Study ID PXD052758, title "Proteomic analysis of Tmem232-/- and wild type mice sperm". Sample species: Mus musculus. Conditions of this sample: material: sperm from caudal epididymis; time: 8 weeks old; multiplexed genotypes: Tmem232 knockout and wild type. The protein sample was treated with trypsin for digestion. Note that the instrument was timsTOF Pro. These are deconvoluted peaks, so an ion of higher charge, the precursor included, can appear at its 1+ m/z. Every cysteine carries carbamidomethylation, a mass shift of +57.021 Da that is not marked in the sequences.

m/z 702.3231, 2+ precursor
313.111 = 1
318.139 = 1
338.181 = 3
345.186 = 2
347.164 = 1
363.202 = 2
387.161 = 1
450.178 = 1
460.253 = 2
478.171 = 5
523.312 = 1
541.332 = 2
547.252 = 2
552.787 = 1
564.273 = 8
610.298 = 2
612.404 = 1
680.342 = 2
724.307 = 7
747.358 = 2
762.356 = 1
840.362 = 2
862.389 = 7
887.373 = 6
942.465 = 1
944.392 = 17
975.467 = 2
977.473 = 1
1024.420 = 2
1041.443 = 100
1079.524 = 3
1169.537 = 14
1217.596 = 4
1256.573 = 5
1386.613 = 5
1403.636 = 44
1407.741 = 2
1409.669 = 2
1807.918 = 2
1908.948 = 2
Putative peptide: FSKPGYCPEYR (secure, 99%)
PTMs: only the fixed ones; Error: -1.7 ppm; Explained intensity: 82%; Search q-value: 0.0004; Taxon: Mus musculus; Neutral mass: 1402.632 Da
Ion assignments:
m/z 1041.443: y8
m/z 1403.636: precursor
m/z 944.392: y7
m/z 1169.537: y9
m/z 564.273: y4
m/z 724.307: y5
m/z 887.373: y6
m/z 1256.573: y10
m/z 478.171: internal PGYC
m/z 338.181: y2
m/z 547.252: y4-NH3
m/z 1024.420: y8-NH3
m/z 363.202: b3
m/z 840.362: b7
m/z 460.253: b4
m/z 680.342: b6